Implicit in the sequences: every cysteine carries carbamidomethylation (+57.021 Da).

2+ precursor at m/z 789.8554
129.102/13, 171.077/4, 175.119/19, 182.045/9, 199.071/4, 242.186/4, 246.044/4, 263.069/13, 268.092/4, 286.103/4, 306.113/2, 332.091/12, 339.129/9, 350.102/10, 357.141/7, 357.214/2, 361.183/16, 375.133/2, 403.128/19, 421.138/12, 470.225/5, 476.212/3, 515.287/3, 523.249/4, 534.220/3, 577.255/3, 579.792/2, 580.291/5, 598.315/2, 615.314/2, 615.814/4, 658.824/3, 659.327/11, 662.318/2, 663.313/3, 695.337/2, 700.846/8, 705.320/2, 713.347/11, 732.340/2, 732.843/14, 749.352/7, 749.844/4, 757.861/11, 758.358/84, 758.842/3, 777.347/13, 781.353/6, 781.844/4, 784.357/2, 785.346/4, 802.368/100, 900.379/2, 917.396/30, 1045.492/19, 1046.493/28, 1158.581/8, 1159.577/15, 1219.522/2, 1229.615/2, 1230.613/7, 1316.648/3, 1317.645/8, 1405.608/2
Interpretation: DM(ox)SALKDPQTDADR
Confidence in the match: 99%
Modified residues: oxidation on M2
Elemental formula: C62H103N19O27S
Mass error: -1.8 ppm
Share of listed intensity explained: 60%
Measured neutral mass: 1577.696 Da
Residues the ladder does not order: A12-D13
Peak labels:
129.102/13 <none>, 171.077/4 <none>, 175.119/19 <y1>, 182.045/9 <none>, 199.071/4 <b2-64>, 242.186/4 <int LK>, 246.044/4 <none>, 263.069/13 <b2>, 268.092/4 <none>, 286.103/4 <b3-64>, 306.113/2 <int M(ox)SA>, 332.091/12 <b3-18>, 339.129/9 <none>, 350.102/10 <b3>, 357.141/7 <b4-64>, 357.214/2 <int LKD>, 361.183/16 <y3>, 375.133/2 <none>, 403.128/19 <b4-18>, 421.138/12 <b4>, 470.225/5 <b5-64>, 476.212/3 <y4>, 515.287/3 <none>, 523.249/4 <y9^2>, 534.220/3 <b5>, 577.255/3 <y5>, 579.792/2 <y10^2>, 580.291/5 <none>, 598.315/2 <b6-64>, 615.314/2 <y11^2>, 615.814/4 <none>, 658.824/3 <y12^2>, 659.327/11 <none>, 662.318/2 <b6>, 663.313/3 <none>, 695.337/2 <none>, 700.846/8 <none>, 705.320/2 <y6>, 713.347/11 <b7-64>, 732.340/2 <y13^2>, 732.843/14 <none>, 749.352/7 <a7>, 749.844/4 <none>, 757.861/11 <precursor-64^2>, 758.358/84 <none>, 758.842/3 <none>, 777.347/13 <b7>, 781.353/6 <precursor-17^2>, 781.844/4 <none>, 784.357/2 <y7-18>, 785.346/4 <y7-17>, 802.368/100 <y7>, 900.379/2 <y8-17>, 917.396/30 <y8>, 1045.492/19 <y9>, 1046.493/28 <none>, 1158.581/8 <y10>, 1159.577/15 <none>, 1219.522/2 <none>, 1229.615/2 <y11>, 1230.613/7 <none>, 1316.648/3 <y12>, 1317.645/8 <none>, 1405.608/2 <none>

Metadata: In terms of species, the sample is from Saccharomyces cerevisiae. The sample: material: mitochondria. Cleavage enzyme: trypsin. The instrument in this experiment was Orbitrap Exploris 480.